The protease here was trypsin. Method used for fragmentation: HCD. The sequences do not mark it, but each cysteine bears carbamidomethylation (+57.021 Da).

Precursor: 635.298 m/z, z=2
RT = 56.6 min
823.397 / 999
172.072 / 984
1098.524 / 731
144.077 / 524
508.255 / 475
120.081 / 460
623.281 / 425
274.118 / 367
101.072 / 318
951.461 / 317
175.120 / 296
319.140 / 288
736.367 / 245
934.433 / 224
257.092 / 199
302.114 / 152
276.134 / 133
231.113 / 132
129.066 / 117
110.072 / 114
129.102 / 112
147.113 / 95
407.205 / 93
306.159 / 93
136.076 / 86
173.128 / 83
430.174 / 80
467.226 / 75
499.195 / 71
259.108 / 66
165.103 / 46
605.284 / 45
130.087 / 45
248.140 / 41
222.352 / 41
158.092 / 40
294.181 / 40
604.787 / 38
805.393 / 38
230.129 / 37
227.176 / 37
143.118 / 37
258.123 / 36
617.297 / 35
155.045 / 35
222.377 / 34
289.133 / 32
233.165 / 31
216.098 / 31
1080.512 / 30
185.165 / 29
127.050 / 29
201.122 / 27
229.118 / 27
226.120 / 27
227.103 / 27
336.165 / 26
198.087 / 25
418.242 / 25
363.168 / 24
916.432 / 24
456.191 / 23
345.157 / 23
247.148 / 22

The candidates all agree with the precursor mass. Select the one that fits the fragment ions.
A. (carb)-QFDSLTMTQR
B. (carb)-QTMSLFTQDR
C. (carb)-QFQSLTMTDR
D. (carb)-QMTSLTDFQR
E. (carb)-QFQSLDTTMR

E, sequence (carb)-QFQSLDTTMR.

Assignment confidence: confident, 99%
Fragment matches:
101.072  immonium Q
120.081  immonium F
144.077  a1
158.092  y1-NH3
172.072  b1
173.128  int. SL-CO
175.120  y1
198.087  int. QS-H2O
201.122  int. SL
216.098  int. QS
229.118  int. LD
248.140  int. FQ-CO
276.134  int. FQ
289.133  y2-NH3
302.114  b2-NH3
306.159  y2
319.140  b2
345.157  int. FQS-H2O
363.168  int. FQS
407.205  y3
430.174  b3-NH3
467.226  y8-H2O++
508.255  y4
623.281  y5
736.367  y6
805.393  y7-H2O
823.397  y7
934.433  y8-NH3
951.461  y8
1080.512  y9-H2O
1098.524  y9